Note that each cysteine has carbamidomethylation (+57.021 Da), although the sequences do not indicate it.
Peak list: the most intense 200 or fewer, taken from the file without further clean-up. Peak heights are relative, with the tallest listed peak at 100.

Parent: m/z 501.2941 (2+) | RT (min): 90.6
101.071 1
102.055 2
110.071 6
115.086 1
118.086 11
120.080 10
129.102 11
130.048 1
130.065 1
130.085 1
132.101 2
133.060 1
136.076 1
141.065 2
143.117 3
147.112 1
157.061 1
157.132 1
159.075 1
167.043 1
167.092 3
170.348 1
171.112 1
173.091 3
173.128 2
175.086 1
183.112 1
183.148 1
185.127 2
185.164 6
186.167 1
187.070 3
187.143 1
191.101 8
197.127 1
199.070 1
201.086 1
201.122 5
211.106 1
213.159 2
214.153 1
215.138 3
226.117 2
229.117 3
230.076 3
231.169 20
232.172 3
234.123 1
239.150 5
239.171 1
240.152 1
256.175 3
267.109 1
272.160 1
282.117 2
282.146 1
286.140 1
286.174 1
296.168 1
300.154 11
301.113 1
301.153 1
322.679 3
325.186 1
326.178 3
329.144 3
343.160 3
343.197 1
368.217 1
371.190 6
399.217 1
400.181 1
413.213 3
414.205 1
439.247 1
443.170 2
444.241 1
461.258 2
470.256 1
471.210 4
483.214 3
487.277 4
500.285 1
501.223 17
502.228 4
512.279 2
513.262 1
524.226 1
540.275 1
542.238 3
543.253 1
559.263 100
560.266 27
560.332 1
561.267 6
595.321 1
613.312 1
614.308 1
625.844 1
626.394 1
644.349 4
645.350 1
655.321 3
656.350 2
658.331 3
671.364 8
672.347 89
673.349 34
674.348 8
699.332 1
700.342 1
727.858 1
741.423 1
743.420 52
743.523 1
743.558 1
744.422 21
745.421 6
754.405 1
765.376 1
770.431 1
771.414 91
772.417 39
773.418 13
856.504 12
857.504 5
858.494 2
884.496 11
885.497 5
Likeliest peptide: VRGMDIVIV (0.99)
Modifications: none
Matched intensity: 74%
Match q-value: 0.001
From protein: Large ribosomal subunit protein uL5 (rplE, P12877)
Organism: Bacillus subtilis
Peak identities:
  118.086 y1
  201.122 int. DI-CO
  213.159 y2-H2O
  229.117 int. DI
  231.169 y2
  232.172 y2 13C
  239.150 b2-NH3
  240.152 b2-NH3 13C
  256.175 b2
  296.168 b3-NH3
  444.241 b4
  542.238 b5-NH3
  559.263 b5
  560.266 b5 13C
  561.267 b5 13C2
  644.349 a6
  645.350 a6 13C
  655.321 b6-NH3
  672.347 b6
  673.349 b6 13C
  674.348 b6 13C2
  743.420 a7
  744.422 a7 13C
  745.421 a7 13C2
  771.414 b7
  772.417 b7 13C
  773.418 b7 13C2
  856.504 a8
  857.504 a8 13C
  884.496 b8
  885.497 b8 13C

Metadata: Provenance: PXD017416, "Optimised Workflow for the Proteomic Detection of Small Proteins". Sample from Bacillus subtilis subsp. subtilis str. 168. Conditions of this sample: strain: 168 trp+; material: cells (intracellular proteins); extract: Lys-C digest; method: Q Exactive, HCD. Fragmentation mode: HCD.